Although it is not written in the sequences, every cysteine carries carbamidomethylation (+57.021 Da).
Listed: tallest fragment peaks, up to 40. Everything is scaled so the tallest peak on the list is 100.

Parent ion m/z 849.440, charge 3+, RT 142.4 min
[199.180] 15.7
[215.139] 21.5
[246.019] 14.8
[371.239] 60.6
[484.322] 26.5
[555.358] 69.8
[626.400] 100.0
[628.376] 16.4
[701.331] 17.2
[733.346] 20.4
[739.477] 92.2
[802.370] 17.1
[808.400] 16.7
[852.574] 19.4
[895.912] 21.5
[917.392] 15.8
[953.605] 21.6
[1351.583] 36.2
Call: LLEQGCTDFTADLETILAAIPVR - 99%
Elemental formula: C112H184N28O37S; Explained intensity: 85%; Bonds covered: 11 of 22; Observed mass: 2545.298 Da
Identified fragments:
[199.180] 15.7 a2
[215.139] 21.5 int TI
[246.019] 14.8 unknown
[371.239] 60.6 y3
[484.322] 26.5 y4
[555.358] 69.8 y5
[626.400] 100.0 y6
[628.376] 16.4 unknown
[701.331] 17.2 b6
[733.346] 20.4 unknown
[739.477] 92.2 y7
[802.370] 17.1 b7
[808.400] 16.7 unknown
[852.574] 19.4 y8
[895.912] 21.5 unknown
[917.392] 15.8 b8
[953.605] 21.6 y9
[1351.583] 36.2 b12

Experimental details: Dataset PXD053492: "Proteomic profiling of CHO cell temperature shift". Organism: Cricetulus griseus. Conditions of this sample: strain: CHO-K1 (monoclonal antibody producing); material: cells; medium: SFM-II; treatment: temperature shift to 31 °C. Digest: trypsin. The measurements used Orbitrap Eclipse as the mass spectrometer and HCD for fragmentation.